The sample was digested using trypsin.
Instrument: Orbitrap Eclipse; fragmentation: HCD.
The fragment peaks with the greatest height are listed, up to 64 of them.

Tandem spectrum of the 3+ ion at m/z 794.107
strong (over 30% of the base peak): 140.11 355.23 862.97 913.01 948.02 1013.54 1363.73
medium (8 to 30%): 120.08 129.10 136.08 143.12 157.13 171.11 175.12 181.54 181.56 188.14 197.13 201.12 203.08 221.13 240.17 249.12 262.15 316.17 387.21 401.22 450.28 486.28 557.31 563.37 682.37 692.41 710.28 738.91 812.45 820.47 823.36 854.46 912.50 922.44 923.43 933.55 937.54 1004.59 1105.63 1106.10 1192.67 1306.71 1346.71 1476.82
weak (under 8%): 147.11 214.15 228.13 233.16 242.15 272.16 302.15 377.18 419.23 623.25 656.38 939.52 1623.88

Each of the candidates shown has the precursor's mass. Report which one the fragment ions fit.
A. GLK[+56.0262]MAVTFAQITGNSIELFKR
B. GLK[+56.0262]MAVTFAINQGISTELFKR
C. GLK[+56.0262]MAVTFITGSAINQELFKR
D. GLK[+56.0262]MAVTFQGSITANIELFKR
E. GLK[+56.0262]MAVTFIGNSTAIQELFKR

E, which is GLK[+56.0262]MAVTFIGNSTAIQELFKR. Count the b and y ions that match: 17 for A, 17 for B, 20 for C, 17 for D and 25 for E.

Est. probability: 90%
Interpreted peaks:
mz,ion
355.23,b3+
1363.73,y12+
948.02,y17++
862.97,y15++
1013.54,y18++
913.01,y16++ isotope
120.08,imm(F)
820.47,y6+
1105.63,y9+
912.50,y16++
1476.82,y13+
738.91,y13++
175.12,y1+
933.55,y7+
1192.67,y10+
812.45,y14++
143.12,a2+
1004.59,y8+
1306.71,y11+
682.37,y12++
316.17,int(K[+56.0262]M)
249.12,int(TF)
171.11,b2+
486.28,b4+
557.31,b5+
1346.71,y12-NH3+
387.21,int(K[+56.0262]MA)
201.12,int(VT)
221.13,int(TF-CO)
854.46,y15-NH3++
450.28,y3+
692.41,y5+
563.37,y4+
203.08,int(MA)
302.15,int(MAV)
272.16,int(AVT)
242.15,int(IQ)
419.23,int(AVTF)
939.52,y17-NH3++
214.15,int(IQ-CO)
1623.88,y14+
656.38,b6+